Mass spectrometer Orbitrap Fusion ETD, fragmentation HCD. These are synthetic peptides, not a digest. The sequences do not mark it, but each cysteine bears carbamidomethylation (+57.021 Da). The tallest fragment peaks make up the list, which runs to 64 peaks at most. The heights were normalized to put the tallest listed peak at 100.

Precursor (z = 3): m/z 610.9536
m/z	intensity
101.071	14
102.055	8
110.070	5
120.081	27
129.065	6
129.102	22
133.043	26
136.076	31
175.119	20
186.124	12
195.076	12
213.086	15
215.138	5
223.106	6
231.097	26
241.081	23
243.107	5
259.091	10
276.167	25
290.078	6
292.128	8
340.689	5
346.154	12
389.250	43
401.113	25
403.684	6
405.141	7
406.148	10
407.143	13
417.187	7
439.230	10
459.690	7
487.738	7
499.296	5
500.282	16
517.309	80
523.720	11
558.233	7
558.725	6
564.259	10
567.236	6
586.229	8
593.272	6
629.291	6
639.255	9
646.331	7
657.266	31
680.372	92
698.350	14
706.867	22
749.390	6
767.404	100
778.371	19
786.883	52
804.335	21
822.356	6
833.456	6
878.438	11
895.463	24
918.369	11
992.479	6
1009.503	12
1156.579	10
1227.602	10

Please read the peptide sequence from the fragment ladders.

Precursor: m/z 610.9536; charge: 3+; neutral mass: 1829.839 Da.

In the y series, reading runs from the C-terminus and begins at water plus a proton (19.018):
y1 175.119: +156.101 = R
y2 276.167: +101.048 = T
y3 389.250: +113.083 = L/I
y4 517.309: +128.059 = Q
y5 680.372: +163.063 = Y
y6 767.404: +87.032 = S
y7 895.463: +128.059 = Q
y8 1009.503: +114.040 = N
y9 1156.579: +147.076 = F
y10 1227.602: +71.023 = A
Interval from the last y ion to the full peptide (MH+): 603.24 = a stretch that the mass alone does not identify

That gives [gap 603.24]AFNQSYQLTR; these steps do not settle the rest. L is written for L/I.

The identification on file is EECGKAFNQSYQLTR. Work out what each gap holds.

EEC[Carbamidomethyl]GK accounts for the 603.24 gap (calc. 603.232).
The peptide's calculated mass is 1829.837 Da.

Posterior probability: 0.99
Peak assignments:
- 175.12: y1
- 276.17: y2
- 389.25: y3
- 517.31: y4
- 680.37: y5
- 340.69: y5^2
- 767.40: y6
- 895.46: y7
- 1009.50: y8
- 1156.58: y9
- 1227.60: y10
- 706.87: y12^2
- 786.88: y13^2
- 259.09: b2
- 186.12: y3-H2O^2
- 499.30: y4-H2O
- 500.28: y4-NH3
- 749.39: y6-H2O
- 878.44: y7-NH3
- 439.23: y7-H2O^2
- 992.48: y8-NH3
- 698.35: y12-NH3^2
- 241.08: b2-H2O
- 401.11: b3-H2O
- 586.23: b5-H2O
- 657.27: b6-H2O
- 804.34: b7-H2O
- 918.37: b8-H2O
- 459.69: b8-H2O^2
- 523.72: b9-H2O^2
- 567.24: b10-H2O^2
- 102.06: a1
- 231.10: a2
- 215.14: internal LT
- 243.11: internal NQ
- 290.08: internal EC
- 292.13: internal YQ
- 346.15: internal CGK
- 417.19: internal CGKA
- 101.07: Imm-Q
- 120.08: Imm-F
- 133.04: Imm-C(cam)
- 136.08: Imm-Y